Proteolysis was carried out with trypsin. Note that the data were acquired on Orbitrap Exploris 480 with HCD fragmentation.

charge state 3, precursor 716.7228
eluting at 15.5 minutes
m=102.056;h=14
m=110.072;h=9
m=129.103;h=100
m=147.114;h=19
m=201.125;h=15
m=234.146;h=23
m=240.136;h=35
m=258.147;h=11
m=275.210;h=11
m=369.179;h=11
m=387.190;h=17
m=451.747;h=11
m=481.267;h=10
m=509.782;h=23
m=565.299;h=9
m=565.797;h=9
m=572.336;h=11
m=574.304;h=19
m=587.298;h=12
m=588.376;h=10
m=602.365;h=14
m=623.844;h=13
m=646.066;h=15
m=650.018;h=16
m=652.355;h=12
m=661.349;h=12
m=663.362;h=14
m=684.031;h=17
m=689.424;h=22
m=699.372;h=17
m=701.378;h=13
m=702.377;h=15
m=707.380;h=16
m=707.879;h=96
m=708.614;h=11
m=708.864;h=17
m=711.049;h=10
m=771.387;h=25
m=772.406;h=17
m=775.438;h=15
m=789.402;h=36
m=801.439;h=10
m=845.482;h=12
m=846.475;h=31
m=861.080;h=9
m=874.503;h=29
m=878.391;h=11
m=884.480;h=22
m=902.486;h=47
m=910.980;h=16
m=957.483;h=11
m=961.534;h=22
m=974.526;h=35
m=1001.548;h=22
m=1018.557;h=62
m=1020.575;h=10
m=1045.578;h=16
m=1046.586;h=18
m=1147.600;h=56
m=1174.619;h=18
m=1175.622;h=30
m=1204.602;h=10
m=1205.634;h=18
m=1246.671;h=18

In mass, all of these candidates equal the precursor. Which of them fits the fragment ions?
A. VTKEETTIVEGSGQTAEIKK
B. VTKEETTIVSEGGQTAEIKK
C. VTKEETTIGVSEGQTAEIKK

A

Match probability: 0.99
Annotation:
129.10  y_1-H2O
1018.56  y_10
1147.60  y_11
902.49  b_8
789.40  b_7
974.53  y_18 2+
240.14  KE-H2O internal
874.50  y_8
771.39  b_7-H2O
509.78  y_10 2+
1001.55  b_9
884.48  b_8-H2O
689.42  y_6
961.53  y_9
147.11  y_1
574.30  y_11 2+
1246.67  y_12
387.19  KEE internal
650.02  y_18 3+
201.13  b_2
102.06  immonium E
623.84  y_12 2+
587.30  b_5
258.15  KE internal
369.18  KEE-H2O internal
451.75  b_8 2+
275.21  y_2
481.27  y_9 2+
588.38  y_5
711.05  prec-NH3 3+
565.80  b_10 2+
565.30  y_11-H2O 2+